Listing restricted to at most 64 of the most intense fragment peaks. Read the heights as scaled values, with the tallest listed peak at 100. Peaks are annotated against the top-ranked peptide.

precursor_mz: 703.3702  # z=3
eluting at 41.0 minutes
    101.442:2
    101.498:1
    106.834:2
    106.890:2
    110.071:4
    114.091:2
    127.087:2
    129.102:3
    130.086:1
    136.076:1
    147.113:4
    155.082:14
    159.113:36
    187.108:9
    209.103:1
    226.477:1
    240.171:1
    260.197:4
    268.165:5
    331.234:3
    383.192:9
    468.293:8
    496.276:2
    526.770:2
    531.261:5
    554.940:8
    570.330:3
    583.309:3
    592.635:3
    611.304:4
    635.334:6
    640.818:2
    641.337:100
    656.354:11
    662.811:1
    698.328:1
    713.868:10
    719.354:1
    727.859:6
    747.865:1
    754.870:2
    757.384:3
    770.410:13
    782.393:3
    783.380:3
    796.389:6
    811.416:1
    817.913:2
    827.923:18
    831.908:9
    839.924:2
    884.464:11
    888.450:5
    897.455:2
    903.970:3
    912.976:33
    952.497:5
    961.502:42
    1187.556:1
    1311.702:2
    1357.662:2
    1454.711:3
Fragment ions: 147.113 = y1 | 260.197 = y2 | 331.234 = y3 | 468.293 = y4 | 757.384 = y7 | 570.330 = y10^2 | 1311.702 = y12 | 656.354 = y12^2 | 713.868 = y13^2 | 770.410 = y14^2 | 827.923 = y15^2 | 884.464 = y16^2 | 912.976 = y17^2 | 961.502 = y18^2 | 641.337 = y18^3 | 187.108 = b2 | 129.102 = y1-18 | 130.086 = y1-17 | 903.970 = y17-18^2 | 952.497 = y18-18^2 | 611.304 = b12-17^2 | 159.113 = a2 | 127.087 = internal PG-28 | 155.082 = internal PG | 209.103 = internal HA | 268.165 = internal PGL | 383.192 = internal PGLD | 496.276 = internal PGLDI | 110.071 = immonium H
Peptide: SVPGLDIDGDRIISSDHALK
Assignment confidence: high
Calculated monoisotopic mass: 2107.0909 Da; Bonds covered: 13 of 19; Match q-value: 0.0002; Source protein: Dihydrolipoyl dehydrogenase (lpdA, D6AXU6); Species: Streptomyces albidoflavus; Precursor neutral mass: 2107.089 Da; Order not fixed by the main ion series: S1-V2, G9-D10, R11-I13, S14-D16

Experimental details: The sample was digested using trypsin. These are HCD spectra acquired on Orbitrap Exploris 480.